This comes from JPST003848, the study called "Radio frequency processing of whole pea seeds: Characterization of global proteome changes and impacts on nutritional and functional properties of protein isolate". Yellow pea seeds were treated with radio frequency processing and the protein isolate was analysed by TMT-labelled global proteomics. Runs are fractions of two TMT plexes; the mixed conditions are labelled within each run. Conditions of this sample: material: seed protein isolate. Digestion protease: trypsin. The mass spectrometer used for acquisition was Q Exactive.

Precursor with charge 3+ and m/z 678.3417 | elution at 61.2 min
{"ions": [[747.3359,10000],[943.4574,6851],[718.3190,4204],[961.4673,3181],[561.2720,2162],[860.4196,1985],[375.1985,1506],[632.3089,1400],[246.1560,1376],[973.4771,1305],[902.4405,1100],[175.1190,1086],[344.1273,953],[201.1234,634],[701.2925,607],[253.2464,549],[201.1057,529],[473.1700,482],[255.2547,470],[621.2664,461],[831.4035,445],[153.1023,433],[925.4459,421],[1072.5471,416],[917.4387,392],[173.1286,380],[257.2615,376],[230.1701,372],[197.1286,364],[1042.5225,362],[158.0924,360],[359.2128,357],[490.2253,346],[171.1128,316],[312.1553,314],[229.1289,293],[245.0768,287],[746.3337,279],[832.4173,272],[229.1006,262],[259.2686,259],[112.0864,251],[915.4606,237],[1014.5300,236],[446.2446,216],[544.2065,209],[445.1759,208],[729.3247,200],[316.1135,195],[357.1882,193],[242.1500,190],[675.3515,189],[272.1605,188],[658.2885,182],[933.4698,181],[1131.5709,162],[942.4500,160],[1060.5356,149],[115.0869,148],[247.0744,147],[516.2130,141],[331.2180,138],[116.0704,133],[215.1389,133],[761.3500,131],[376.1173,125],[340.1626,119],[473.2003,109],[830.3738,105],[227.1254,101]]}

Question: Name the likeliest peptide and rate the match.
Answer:
1) (+229.16)-ESDADITVAALPMDEAR | 0.99

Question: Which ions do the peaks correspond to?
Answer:
m/z 112.09: R-NH3 immonium
m/z 158.09: y1-NH3
m/z 171.11: int VA
m/z 173.13: int TV-CO
m/z 175.12: y1
m/z 197.13: int IT-H2O
m/z 201.11: int PM-CO
m/z 201.12: int TV
m/z 215.14: int IT
m/z 229.10: int PM
m/z 229.13: y2-NH3
m/z 230.17: whole tag
m/z 242.15: int VAA
m/z 245.08: int DE
m/z 246.16: y2
m/z 247.07: int MD
m/z 272.16: int TVA
m/z 316.11: int DEA
m/z 331.22: a1
m/z 344.13: int PMD
m/z 357.19: y3-H2O
m/z 359.21: b1
m/z 375.20: y3
m/z 376.12: int MDE
m/z 446.24: b2
m/z 473.17: int PMDE
m/z 473.20: y4-NH3
m/z 490.23: y4
m/z 544.21: int PMDEA
m/z 561.27: b3
m/z 621.27: y5
m/z 632.31: b4
m/z 701.29: y6-NH3
m/z 718.32: y6
m/z 729.32: b5-H2O
m/z 747.34: b5
m/z 831.40: y7
m/z 860.42: b6
m/z 902.44: y8
m/z 933.47: a7
m/z 943.46: b7-H2O
m/z 961.47: b7
m/z 973.48: y9
m/z 1042.52: b8-H2O
m/z 1060.54: b8
m/z 1072.55: y10
m/z 1131.57: b9

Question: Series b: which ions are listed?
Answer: b1, b2, b3, b4, b5, b6, b7, b8 and b9.

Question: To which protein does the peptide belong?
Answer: Glucose-1-phosphate adenylyltransferase (KIW84_053106, A0A9D5AFT4, Pisum sativum), residues 226 to 242.

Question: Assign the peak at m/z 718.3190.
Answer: You are looking at y6 at m/z 718.3190, which corresponds to the last 6 residues (PMDEAR), charge 1+.

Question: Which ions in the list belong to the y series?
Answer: y1, y2, y3, y4, y5, y6, y7, y8, y9 and y10.